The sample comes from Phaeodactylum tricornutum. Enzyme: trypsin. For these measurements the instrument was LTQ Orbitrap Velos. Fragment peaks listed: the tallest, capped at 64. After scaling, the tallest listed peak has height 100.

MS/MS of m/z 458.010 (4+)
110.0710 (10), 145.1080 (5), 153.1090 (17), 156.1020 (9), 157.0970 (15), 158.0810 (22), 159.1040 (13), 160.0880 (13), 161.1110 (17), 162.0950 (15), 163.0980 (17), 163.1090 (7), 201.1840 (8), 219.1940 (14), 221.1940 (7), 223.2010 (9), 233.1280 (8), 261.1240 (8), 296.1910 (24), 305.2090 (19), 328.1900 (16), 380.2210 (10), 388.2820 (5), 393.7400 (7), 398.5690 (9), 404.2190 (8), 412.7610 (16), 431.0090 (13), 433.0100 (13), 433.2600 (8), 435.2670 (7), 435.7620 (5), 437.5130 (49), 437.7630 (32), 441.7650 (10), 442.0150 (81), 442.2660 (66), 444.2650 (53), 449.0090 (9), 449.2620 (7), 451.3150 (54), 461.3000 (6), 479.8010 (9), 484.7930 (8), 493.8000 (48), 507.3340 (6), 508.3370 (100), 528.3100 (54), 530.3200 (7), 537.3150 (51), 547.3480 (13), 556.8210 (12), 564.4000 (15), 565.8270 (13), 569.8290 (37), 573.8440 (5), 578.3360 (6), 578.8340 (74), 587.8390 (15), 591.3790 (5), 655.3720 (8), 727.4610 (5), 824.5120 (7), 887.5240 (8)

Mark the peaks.
451.3150 (y1+); 508.3370 (y2+); 655.3720 (y3+); 328.1900 (y3++); 393.7400 (b4++); 887.5240 (b5+); 444.2650 (b5++); 493.8000 (b6++); 537.3150 (b7++); 587.8390 (b8++); 591.3790 (y3-CH4SO+); 296.1910 (y3-CH4SO++); 484.7930 (b6-H2O++); 528.3100 (b7-H2O++); 578.8340 (b8-H2O++); 442.0150 (p-CH4SO++++); 305.2090 (intact tag); 442.2660 (p-CH4SO++++ 13C)

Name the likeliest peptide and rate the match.
[iTRAQ8plex]-RPEVTVSTM[Oxidation]GK[iTRAQ8plex]
Est. probability: 0.90

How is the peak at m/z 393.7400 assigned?
The ion b4++ gives the peak at m/z 393.7400; it corresponds to the first 4 residues (RPEV), charge 2+.

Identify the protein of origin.
MI domain-containing protein (PHATRDRAFT_50049, B7GCR5), residues 7 to 17.

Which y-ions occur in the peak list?
y1, y2 and y3.